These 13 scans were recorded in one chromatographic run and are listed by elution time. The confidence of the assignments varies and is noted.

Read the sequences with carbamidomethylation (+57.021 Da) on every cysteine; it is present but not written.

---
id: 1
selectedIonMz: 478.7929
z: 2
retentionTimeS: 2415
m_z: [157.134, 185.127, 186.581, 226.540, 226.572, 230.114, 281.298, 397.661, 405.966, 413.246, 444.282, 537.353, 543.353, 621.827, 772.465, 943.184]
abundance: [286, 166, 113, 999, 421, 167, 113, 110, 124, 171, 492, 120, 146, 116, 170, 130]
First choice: LATQVPSLK (0.90)
Share of listed intensity explained: 37% | Protein: ABC transporter substrate-binding protein (NA23_10090, A0AAI8GDZ5) | Residues: 73-81 | Organism: Fervidobacterium islandicum | Observed mass: 955.571 Da
Peak labels: 444.282 y(4) | 157.134 a(2) | 413.246 y(8)-H2O^2 | 772.465 y(7) | 185.127 b(2) | 543.353 y(5)

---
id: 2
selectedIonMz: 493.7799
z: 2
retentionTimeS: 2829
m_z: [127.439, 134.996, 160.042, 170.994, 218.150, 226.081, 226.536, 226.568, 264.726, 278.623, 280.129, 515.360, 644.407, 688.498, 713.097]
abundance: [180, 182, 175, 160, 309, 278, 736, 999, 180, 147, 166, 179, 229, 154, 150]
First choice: ENVEALIAK (0.90)
Share of listed intensity explained: 24% | Protein: Sugar-binding protein (NA23_09875, A0AAI8GE87) | Residues: 69-77 | Organism: Fervidobacterium islandicum | Observed mass: 985.545 Da
Peak labels: 218.150 y(2) | 226.081 b(2)-H2O | 644.407 y(6) | 515.360 y(5)

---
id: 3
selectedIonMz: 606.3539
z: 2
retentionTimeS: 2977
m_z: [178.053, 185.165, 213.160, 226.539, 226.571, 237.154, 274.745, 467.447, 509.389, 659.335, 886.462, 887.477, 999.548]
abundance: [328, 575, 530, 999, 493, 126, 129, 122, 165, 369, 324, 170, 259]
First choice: VIILNPDNSVK (0.90)
Share of listed intensity explained: 45% | Protein: Aspartate 1-decarboxylase (panD, A0AAI8CMU5) | Residues: 103-113 | Organism: Fervidobacterium islandicum | Observed mass: 1210.693 Da
Peak labels: 185.165 a(2) | 213.160 b(2) | 659.335 y(6) | 886.462 y(8) | 999.548 y(9)

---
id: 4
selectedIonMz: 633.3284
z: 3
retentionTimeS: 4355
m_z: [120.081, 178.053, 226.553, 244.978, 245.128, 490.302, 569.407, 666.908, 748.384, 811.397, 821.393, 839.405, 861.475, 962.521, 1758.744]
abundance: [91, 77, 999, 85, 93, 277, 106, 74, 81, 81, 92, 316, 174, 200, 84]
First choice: IGRYDFSPTLEEPFVK (0.90)
Share of listed intensity explained: 47% | Protein: Class II SORL domain-containing protein (NA23_02910, A0AAI8CLC0) | Residues: 70-85 | Organism: Fervidobacterium islandicum | Observed mass: 1896.963 Da
Peak labels: 839.405 b(7) | 490.302 y(4) | 962.521 y(8) | 861.475 y(7) | 245.128 int PF | 821.393 b(7)-H2O | 120.081 imm(F) | 748.384 y(6)

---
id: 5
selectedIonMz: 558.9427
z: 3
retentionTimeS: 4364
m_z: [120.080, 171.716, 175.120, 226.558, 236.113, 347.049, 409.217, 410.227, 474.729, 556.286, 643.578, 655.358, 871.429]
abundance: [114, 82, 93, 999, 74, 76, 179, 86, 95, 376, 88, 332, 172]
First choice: NKFGEVESEVFSFR (0.90)
Share of listed intensity explained: 46% | Protein: Fibronectin type III domain-containing protein (NA23_09200, A0AAI8CN36) | Residues: 719-732 | Organism: Fervidobacterium islandicum | Observed mass: 1673.806 Da
Peak labels: 556.286 y(4) | 655.358 y(5) | 409.217 y(3) | 871.429 y(7) | 120.080 imm(F) | 175.120 y(1)

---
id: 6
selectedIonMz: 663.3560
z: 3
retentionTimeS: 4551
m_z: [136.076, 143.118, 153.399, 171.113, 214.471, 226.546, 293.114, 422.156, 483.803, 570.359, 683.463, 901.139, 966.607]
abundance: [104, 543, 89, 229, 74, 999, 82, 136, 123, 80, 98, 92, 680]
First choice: GIEMAYEEVPSVLGRPIK (0.60)
Observed mass: 1987.046 Da
Peak labels: 966.607 y(9) | 143.118 a(2) | 171.113 b(2) | 422.156 int YEE | 483.803 y(9)^2 | 136.076 imm(Y) | 683.463 y(6) | 293.114 int YE

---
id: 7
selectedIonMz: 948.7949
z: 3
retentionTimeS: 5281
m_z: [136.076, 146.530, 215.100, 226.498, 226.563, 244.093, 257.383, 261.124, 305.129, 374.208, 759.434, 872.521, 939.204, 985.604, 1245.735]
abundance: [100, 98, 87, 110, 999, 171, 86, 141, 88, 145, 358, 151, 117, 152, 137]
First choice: ENIGYTFAGGDGSESNPYLIGTVNQLK (0.60)
Observed mass: 2843.363 Da
Peak labels: 759.434 y(7) | 244.093 b(2) | 985.604 y(9) | 872.521 y(8) | 374.208 int PYL | 136.076 imm(Y)

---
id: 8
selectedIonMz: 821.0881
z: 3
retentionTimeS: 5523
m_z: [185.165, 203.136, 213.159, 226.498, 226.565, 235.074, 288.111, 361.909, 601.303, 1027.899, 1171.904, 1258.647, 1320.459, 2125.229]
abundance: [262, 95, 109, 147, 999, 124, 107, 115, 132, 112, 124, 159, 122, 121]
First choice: IVSM[+15.9949]SLGGSGAQVLMDAVKYAYGK (0.55)
Observed mass: 2460.242 Da
Peak labels: 185.165 a(2) | 1258.647 y(11) | 601.303 y(5) | 213.159 b(2)

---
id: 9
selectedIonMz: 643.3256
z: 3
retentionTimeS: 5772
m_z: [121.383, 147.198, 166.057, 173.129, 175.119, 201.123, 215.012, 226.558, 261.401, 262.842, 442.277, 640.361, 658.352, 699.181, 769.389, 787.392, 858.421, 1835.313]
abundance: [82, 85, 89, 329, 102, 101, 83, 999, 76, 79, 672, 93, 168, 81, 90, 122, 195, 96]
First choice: SLDELIEQAAAETDPAVR (0.90)
Share of listed intensity explained: 50% | Protein: ABC transporter substrate-binding protein (NA23_03665, A0AAI8CK95) | Residues: 545-562 | Organism: Fervidobacterium islandicum | Observed mass: 1926.955 Da
Peak labels: 442.277 y(4) | 173.129 a(2) | 858.421 y(8) | 658.352 y(6) | 787.392 y(7) | 175.119 y(1) | 201.123 b(2) | 769.389 y(7)-H2O

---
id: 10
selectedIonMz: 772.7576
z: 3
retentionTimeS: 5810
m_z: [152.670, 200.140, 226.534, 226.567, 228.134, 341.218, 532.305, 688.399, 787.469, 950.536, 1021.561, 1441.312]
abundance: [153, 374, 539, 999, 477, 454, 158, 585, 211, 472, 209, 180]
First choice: NLILENANITAQAYVGVLSGGAK (0.90)
Share of listed intensity explained: 61% | Protein: GLUG domain-containing protein (NA23_10010, A0AAI8GDW1) | Residues: 512-534 | Organism: Fervidobacterium islandicum | Observed mass: 2315.251 Da
Peak labels: 688.399 y(8) | 228.134 b(2) | 950.536 y(10) | 341.218 b(3) | 200.140 a(2) | 787.469 y(9) | 1021.561 y(11) | 532.305 y(6)

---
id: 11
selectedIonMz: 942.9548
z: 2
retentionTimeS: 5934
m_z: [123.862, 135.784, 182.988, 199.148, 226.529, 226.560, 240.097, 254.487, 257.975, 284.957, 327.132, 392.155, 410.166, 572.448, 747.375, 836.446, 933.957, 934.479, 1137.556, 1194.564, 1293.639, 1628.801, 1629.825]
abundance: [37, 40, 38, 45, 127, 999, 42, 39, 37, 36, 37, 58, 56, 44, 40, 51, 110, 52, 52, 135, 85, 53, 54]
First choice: QQSTFVGWDFTNIWR (0.90)
Share of listed intensity explained: 25% | Protein: GLUG domain-containing protein (NA23_10010, A0AAI8GDW1) | Residues: 719-733 | Organism: Fervidobacterium islandicum | Observed mass: 1883.895 Da
Peak labels: 1194.564 y(9) | 933.957 precursor-H2O^2 | 1293.639 y(10) | 1628.801 y(13) | 1137.556 y(8) | 836.446 y(6) | 240.097 b(2)-NH3 | 327.132 b(3)-NH3

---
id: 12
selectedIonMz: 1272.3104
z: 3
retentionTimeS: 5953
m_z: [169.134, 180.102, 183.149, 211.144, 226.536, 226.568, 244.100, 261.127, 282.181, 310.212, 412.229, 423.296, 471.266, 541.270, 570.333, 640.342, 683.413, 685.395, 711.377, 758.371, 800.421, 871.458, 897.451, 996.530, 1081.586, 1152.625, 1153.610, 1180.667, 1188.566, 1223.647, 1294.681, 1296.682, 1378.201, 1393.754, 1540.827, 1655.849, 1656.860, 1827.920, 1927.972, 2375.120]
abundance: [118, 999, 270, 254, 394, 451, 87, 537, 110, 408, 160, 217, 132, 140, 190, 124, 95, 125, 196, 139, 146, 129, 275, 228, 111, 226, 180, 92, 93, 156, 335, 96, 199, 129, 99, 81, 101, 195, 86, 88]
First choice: IM[+15.9949]PIVIFDDPALVGGNGYVGDDFVAAGIVWAVDHGAK (0.90)
Share of listed intensity explained: 44% | Protein: S8 family serine peptidase (NA23_06745, A0AAI8GDG2) | Residues: 253-289 | Organism: Fervidobacterium islandicum | Observed mass: 3813.909 Da
Peak labels: 261.127 b(2) | 310.212 int PIV | 1294.681 y(13) | 1152.625 y(11) | 423.296 int PIVI | 1378.201 y(28)^2 | 1827.920 y(18) | 570.333 b(5) | 412.229 y(4) | 1223.647 y(12) | 471.266 b(4) | 1393.754 y(14) | 685.395 int PIVIFD | 282.181 int PAL | 1656.860 y(16) M+1 | 1540.827 y(15) | 683.413 b(6) | 2375.120 y(24) | 1655.849 y(16)

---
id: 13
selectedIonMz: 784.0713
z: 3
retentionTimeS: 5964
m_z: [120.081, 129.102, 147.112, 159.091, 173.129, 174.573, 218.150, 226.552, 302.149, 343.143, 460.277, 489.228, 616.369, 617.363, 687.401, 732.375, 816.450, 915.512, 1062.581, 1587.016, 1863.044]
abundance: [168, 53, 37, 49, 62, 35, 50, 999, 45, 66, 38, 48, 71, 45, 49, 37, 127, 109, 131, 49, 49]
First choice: FATWPVPMNMLFVEAGVEIAK (0.90)
Share of listed intensity explained: 43% | Protein: DUF3798 domain-containing protein (NA23_08375, A0AAI8CMT8) | Residues: 293-313 | Organism: Fervidobacterium islandicum | Observed mass: 2349.192 Da
Peak labels: 120.081 imm(F) | 1062.581 y(10) | 816.450 y(8) | 915.512 y(9) | 616.369 y(6) | 343.143 int PMN | 129.102 y(1)-H2O | 218.150 y(2) | 687.401 y(7) | 159.091 imm(W) | 302.149 b(3)-H2O | 460.277 y(4) | 147.112 y(1)

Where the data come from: Origin (species): Fervidobacterium islandicum. Conditions of this sample: strain: H-21; genome: CP126499. The protease used was trypsin. Measurements were performed with Orbitrap Exploris 480 as the instrument.